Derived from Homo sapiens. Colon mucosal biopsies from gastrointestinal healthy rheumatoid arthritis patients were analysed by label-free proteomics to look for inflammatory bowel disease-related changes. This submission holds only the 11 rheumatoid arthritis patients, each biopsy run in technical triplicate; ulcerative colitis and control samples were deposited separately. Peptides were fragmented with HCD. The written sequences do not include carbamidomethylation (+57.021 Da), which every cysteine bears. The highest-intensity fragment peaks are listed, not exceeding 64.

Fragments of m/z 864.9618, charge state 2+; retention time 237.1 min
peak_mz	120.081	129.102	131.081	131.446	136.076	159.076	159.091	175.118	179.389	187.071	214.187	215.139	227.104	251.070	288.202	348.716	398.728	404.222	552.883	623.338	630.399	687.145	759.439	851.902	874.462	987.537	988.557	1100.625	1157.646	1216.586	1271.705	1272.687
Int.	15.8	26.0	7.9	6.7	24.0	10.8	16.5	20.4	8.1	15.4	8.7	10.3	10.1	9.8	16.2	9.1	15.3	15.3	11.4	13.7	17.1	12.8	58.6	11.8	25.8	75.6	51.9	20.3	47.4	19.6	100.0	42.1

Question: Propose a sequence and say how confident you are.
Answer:
* GEGTINGLLDELLQTR [very strong, 99%]

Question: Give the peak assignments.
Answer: 159.076 -> a2, 175.118 -> y1, 187.071 -> b2, 215.139 -> internal TI, 404.222 -> y3, 630.399 -> y5, 759.439 -> y6, 874.462 -> y7, 987.537 -> y8, 1100.625 -> y9, 1157.646 -> y10, 1271.705 -> y11

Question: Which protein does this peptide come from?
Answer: Caspase recruitment domain-containing protein 16 (CARD16, Q5EG05), residues 18 to 33; it is shared, with other genes numbering 1.